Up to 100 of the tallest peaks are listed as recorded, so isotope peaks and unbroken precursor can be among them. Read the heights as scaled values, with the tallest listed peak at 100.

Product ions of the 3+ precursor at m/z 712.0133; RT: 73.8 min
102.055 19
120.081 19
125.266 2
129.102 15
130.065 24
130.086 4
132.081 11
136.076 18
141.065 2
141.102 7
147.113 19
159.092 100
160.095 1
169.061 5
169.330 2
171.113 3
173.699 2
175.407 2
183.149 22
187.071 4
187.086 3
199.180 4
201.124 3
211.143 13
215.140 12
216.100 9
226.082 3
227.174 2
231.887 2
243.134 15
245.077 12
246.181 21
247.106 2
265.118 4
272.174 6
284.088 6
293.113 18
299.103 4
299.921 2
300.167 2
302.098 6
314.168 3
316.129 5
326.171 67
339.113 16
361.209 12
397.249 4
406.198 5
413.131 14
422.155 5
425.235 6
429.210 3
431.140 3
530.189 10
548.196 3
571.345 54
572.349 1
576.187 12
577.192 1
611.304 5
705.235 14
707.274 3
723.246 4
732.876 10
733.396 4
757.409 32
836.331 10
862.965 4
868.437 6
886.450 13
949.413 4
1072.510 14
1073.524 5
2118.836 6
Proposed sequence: EGDEYEILIWEGEPIDVK - very high
Elemental formula: C97H144N20O34
Monoisotopic mass: 2133.0154 Da
Mass error: +1.3 ppm
Cleavages seen: 12 of 17
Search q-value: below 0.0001
Precursor neutral mass: 2133.018 Da
Ion assignments:
* 102.055 = a1
* 129.102 = y1-H2O
* 130.086 = y1-NH3
* 136.076 = imm Y
* 147.113 = y1
* 159.092 = imm W
* 160.095 = imm W+i
* 169.061 = b2-H2O
* 183.149 = internal PI-CO
* 187.071 = b2
* 199.180 = internal IL-CO
* 211.143 = internal PI
* 215.140 = internal EI-CO
* 227.174 = internal IL
* 243.134 = internal EI
* 245.077 = internal DE
* 246.181 = y2
* 265.118 = internal EY-CO
* 284.088 = b3-H2O
* 293.113 = internal EY
* 302.098 = b3
* 316.129 = internal WE
* 326.171 = internal PID
* 361.209 = y3
* 406.198 = internal YEI
* 413.131 = b4-H2O
* 422.155 = internal EYE
* 429.210 = internal IWE
* 431.140 = b4
* 571.345 = y5
* 572.349 = y5+i
* 576.187 = b5-H2O
* 577.192 = b5-H2O+i
* 705.235 = b6-H2O
* 723.246 = b6
* 757.409 = y7
* 836.331 = b7
* 868.437 = y8-H2O
* 886.450 = y8
* 949.413 = b8

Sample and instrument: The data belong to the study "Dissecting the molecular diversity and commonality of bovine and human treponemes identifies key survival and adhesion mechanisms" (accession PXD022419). Conditions of this sample: material: cell pellet. The digest was prepared with trypsin. The measurements were made on Q Exactive.